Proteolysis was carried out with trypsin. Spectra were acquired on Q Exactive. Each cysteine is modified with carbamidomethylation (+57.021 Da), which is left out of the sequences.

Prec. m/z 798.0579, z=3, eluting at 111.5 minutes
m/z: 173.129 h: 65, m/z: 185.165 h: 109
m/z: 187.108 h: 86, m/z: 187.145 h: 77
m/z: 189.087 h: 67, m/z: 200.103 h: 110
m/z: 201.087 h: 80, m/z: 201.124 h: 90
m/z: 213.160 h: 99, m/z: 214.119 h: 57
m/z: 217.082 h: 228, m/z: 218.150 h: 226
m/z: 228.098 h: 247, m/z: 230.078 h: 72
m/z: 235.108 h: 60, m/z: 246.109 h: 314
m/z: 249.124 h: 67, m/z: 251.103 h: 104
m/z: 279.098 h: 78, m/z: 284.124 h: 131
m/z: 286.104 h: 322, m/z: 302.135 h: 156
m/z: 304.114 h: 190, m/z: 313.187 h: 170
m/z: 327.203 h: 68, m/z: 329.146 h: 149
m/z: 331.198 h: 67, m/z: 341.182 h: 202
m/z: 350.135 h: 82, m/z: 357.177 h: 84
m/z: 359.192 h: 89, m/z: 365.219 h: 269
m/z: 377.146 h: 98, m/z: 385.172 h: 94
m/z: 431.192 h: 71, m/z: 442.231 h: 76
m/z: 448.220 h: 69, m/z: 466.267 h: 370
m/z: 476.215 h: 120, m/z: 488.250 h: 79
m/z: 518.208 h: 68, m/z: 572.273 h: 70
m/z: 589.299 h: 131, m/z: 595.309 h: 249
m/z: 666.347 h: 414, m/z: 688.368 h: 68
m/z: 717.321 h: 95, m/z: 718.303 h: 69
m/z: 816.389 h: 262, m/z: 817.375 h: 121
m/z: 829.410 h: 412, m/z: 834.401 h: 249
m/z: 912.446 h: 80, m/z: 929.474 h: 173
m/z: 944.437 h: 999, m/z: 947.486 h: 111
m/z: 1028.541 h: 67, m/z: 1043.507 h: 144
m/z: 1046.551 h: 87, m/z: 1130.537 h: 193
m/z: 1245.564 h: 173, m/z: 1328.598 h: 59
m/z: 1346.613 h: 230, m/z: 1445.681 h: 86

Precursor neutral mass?
The m/z less the proton mass (1.00728), all multiplied by 3, is 2391.152 Da.

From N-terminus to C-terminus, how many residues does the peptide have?
22 amino acid residues.

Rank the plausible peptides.
SGTIFDNVLVTDSVDYAETFAK (almost certain, 99%)

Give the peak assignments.
internal-VL-CO at 185.165 | internal-SV at 187.108 | internal-TD-CO at 189.087 | internal-AE at 201.087 | y2-NH3 at 201.124 | internal-VL at 213.160 | internal-NV at 214.119 | internal-TD at 217.082 | y2 at 218.150 | b3-H2O at 228.098 | internal-DN at 230.078 | internal-YA at 235.108 | b3 at 246.109 | internal-TF at 249.124 | internal-DY-CO at 251.103 | internal-DY at 279.098 | internal-DSV-H2O at 284.124 | internal-TDS-H2O at 286.104 | internal-DSV at 302.135 | internal-TDS at 304.114 | internal-NVL at 327.203 | internal-DNV at 329.146 | a4 at 331.198 | b4-H2O at 341.182 | internal-DYA at 350.135 | b4 at 359.192 | y3 at 365.219 | internal-FDN at 377.146 | internal-DNVL at 442.231 | y4 at 466.267 | internal-FDNV at 476.215 | b5-H2O at 488.250 | y5 at 595.309 | y6 at 666.347 | b7-H2O at 717.321 | b7-NH3 at 718.303 | b8-H2O at 816.389 | b8-NH3 at 817.375 | y7 at 829.410 | b8 at 834.401 | b9-H2O at 929.474 | y8 at 944.437 | b9 at 947.486 | b10-H2O at 1028.541 | y9 at 1043.507 | b10 at 1046.551 | y10 at 1130.537 | y11 at 1245.564 | y12-H2O at 1328.598 | y12 at 1346.613 | y13 at 1445.681

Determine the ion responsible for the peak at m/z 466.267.
That's y4 at m/z 466.267, in other words the last 4 residues (TFAK), charge 1+.

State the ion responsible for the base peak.
Identity of m/z 944.437: y8 - the last 8 residues (DYAETFAK), charge 1+.

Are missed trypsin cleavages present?
The peptide contains none.

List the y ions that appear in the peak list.
y2, y3, y4, y5, y6, y7, y8, y9, y10, y11, y12 and y13.